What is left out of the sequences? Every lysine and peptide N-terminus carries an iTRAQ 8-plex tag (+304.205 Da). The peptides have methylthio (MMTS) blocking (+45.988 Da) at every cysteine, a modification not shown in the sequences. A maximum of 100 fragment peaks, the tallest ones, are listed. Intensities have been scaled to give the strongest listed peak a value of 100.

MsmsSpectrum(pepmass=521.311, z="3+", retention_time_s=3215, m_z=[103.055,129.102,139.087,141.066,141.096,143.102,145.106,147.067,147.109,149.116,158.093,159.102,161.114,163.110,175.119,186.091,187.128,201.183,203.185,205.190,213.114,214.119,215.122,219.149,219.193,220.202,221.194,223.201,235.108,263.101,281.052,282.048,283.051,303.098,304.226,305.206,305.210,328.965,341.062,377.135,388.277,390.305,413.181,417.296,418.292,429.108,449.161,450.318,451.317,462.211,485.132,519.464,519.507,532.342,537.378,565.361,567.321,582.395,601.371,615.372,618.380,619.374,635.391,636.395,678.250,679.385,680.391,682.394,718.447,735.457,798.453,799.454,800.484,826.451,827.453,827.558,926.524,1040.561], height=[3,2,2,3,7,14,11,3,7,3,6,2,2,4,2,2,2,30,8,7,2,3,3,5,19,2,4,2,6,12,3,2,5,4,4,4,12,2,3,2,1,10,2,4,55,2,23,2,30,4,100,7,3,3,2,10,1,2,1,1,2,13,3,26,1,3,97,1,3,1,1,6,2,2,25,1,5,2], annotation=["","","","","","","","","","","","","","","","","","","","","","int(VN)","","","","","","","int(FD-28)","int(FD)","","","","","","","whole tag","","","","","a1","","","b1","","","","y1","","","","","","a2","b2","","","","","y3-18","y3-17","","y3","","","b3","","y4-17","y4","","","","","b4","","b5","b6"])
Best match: LFDFVNAK, near certain
Mods: only the fixed ones; Molecular formula: C60[13C]14H116N16[15N]2O18; Bonds covered: 7 of 7; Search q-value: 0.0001; Source protein: FACT complex subunit SSRP1 (SSRP1, Q08945); Protein positions: 414-421; Organism: Homo sapiens; Precursor neutral mass: 1560.911 Da; Residues the ladder does not order: none

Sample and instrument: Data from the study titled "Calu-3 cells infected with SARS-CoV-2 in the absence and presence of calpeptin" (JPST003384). The sample is from Homo sapiens. Conditions of this sample: strain: Calu-3; material: cells. Digestion protease: trypsin. The instrument was TripleTOF 5600.